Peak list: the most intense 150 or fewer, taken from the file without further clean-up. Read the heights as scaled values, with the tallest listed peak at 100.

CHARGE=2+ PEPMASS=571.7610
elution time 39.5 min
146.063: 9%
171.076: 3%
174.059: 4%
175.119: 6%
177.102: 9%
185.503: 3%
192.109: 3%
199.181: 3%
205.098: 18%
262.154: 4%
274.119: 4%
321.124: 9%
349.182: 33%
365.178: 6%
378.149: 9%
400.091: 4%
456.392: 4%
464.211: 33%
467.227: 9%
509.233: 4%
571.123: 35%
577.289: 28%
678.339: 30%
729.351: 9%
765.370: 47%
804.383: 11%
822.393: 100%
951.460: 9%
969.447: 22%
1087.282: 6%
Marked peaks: 146.063 a(1) | 174.059 b(1) | 175.119 y(1) | 177.102 int FG-CO | 205.098 int FG | 262.154 y(2) | 321.124 b(2) | 349.182 y(3) | 378.149 b(3) | 464.211 y(4) | 577.289 y(5) | 678.339 y(6) | 765.370 y(7) | 804.383 y(8)-H2O | 822.393 y(8) | 951.460 y(9)-H2O | 969.447 y(9)
Best candidate: (ac)-MFGSTLDSSR
Assignment confidence: 99%
Mods: acetylation on the N-terminus | Elemental formula: C47H75N13O18S | Precursor mass error: +0.1 ppm | Matched intensity: 81% | Observed mass: 1141.507 Da | Stretches of unproven order: none

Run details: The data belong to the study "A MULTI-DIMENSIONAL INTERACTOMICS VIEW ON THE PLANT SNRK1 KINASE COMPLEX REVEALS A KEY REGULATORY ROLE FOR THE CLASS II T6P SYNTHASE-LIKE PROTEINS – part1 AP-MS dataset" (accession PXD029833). The sample is from Arabidopsis thaliana. Proteolysis was carried out with trypsin.